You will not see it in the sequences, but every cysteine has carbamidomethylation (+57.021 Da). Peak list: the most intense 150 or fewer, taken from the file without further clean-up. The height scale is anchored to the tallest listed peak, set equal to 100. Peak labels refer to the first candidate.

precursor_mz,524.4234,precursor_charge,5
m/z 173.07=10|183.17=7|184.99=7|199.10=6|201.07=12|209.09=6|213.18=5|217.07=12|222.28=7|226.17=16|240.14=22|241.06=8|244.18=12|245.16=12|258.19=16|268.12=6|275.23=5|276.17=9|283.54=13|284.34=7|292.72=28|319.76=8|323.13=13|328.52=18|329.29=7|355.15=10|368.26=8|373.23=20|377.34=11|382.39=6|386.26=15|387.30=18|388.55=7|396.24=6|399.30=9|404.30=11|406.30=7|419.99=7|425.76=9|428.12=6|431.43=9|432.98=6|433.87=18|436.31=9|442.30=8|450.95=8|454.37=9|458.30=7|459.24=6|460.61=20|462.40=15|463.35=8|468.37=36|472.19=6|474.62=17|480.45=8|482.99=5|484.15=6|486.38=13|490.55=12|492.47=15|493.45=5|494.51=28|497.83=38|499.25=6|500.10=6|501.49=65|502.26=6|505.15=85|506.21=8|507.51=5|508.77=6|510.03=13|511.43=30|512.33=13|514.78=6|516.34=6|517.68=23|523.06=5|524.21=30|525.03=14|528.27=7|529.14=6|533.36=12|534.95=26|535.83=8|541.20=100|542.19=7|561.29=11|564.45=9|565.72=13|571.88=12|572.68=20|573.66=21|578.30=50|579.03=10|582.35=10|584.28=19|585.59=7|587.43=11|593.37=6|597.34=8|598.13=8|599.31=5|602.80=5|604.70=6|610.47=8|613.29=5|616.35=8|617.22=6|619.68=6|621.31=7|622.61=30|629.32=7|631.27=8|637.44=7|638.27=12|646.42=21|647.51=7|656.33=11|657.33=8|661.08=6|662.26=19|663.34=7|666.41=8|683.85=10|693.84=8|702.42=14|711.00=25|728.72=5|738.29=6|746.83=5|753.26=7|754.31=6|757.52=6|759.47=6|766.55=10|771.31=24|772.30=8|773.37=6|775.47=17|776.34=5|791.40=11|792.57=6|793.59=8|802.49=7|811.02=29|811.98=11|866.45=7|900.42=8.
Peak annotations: y2 +EK at 276.17; y3 +K at 404.30; y4 +E at 533.36; y5 +E at 662.26; y6 +E at 791.40; y10(2+) at 646.42; y11(2+) +E at 711.00; y12(2+) +E at 775.47; y13(2+) +A at 811.02; y15(3+) +DE at 622.61; b2 +DK at 244.18; b3 +E at 373.23; b4 +V at 472.19; b2-H2O at 226.17; b3-H2O at 355.15; b6-H3PO4 at 656.33; b7-H3PO4 at 771.31; b8-H3PO4 at 900.42; b7-H3PO4(2+) or y3-H2O at 386.26; y13(3+) or b5-H3PO4 at 541.20; p-H3PO4(5+) at 505.15; y5 isotope at 663.34; b7-H3PO4 isotope at 772.30; y6 isotope at 792.57
Putative peptide: DKEVS[Phospho]DDEAEEKEDKEEEKEK
Match probability: 99%
Alternatives: none in contention
Calculated mass: 2617.0804 Da
Precursor error: +0.1 ppm
Backbone bonds with an ion: 13 of 20
Protein: Heat shock protein HSP 90-alpha (HSP90AA1, P07900)
Location: 227-247
Species: Homo sapiens
Neutral mass: 2617.081 Da

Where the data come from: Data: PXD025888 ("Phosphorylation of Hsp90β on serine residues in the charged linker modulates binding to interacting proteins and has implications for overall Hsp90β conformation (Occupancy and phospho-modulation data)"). The sample derives from Homo sapiens. Spectrometer: Orbitrap Fusion. Fragments were measured at unit resolution, so match them within 0.5 m/z.